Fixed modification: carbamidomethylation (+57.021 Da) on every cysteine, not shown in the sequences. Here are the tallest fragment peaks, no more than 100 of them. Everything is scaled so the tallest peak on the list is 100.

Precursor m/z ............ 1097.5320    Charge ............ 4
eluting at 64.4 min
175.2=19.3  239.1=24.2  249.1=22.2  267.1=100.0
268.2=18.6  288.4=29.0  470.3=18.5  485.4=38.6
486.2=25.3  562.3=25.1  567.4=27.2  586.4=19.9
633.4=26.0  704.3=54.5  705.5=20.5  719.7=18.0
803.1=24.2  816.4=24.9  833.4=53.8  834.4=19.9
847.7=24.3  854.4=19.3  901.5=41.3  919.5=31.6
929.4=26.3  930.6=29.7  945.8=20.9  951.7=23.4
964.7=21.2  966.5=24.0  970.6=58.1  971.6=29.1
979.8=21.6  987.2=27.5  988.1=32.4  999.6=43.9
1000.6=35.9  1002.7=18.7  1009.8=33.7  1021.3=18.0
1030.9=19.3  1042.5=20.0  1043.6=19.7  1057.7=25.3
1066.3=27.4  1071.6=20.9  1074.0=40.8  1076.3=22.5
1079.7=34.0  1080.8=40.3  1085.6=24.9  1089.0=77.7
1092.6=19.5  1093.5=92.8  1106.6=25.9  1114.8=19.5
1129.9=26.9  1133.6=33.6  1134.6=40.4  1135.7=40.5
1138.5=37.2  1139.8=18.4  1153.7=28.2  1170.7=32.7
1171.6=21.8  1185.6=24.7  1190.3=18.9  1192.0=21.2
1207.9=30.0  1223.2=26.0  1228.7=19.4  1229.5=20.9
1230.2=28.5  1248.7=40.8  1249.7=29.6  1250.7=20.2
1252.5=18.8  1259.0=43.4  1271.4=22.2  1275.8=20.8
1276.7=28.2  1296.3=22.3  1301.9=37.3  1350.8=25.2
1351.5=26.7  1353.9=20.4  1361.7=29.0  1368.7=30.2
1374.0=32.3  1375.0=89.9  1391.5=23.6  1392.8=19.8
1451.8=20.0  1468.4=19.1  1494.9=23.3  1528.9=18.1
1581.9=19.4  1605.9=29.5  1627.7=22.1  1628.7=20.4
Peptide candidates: {"HEAFESDLAAHQDRVEHIAALAQELNELDYHEAASVNSR at M+1": "50%", "HEAFESDLAAHQ(deam)DRVEHIAALAQELNELDYHEAASVNSR": "10%", "HEAFESDLAAHQDRVEHIAALAQELN(deam)ELDYHEAASVNSR": "10%", "HEAFESDLAAHQDR(cit)VEHIAALAQELNELDYHEAASVNSR": "10%"}
Peak labels (first sequence):
- y1, 175.2
- y5, 562.3
- y6, 633.4
- y7, 704.3
- y8, 833.4
- y9, 970.6
- y10, 1133.6
- y10(2+), 567.4
- y11, 1248.7
- y12, 1361.7
- y14(2+), 803.1
- y17(2+), 988.1
- y22(2+), 1207.9
- y26(2+), 1468.4
- y30(3+), 1129.9
- y33(3+), 1229.5
- y37(3+), 1374.0
- b2, 267.1
- b4, 485.4
- b7, 816.4
- b8, 929.4
- b10, 1071.6
- b13, 1451.8
- b17(2+), 987.2
- b20(2+), 1114.8
- b23(3+), 847.7
- b26(3+), 966.5
- b29(2+), 1627.7
- b29(3+), 1085.6
- b30(3+), 1139.8
- b2-H2O, 249.1
- y7 13C, 705.5
- y8 13C, 834.4
- y9 13C, 971.6
- y11 13C, 1249.7

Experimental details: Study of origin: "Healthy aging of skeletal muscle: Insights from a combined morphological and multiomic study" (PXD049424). Species of origin: Homo sapiens. Sample details: material: skeletal muscle biopsy; clinical group: healthy (no neuromuscular disorder); extract: whole tissue protein lysate, tryptic digest. Protein digestion was performed with trypsin. The instrument in this experiment was Orbitrap Fusion Lumos; ions were fragmented by HCD. Fragment masses are of low resolution, good to about 0.5 m/z.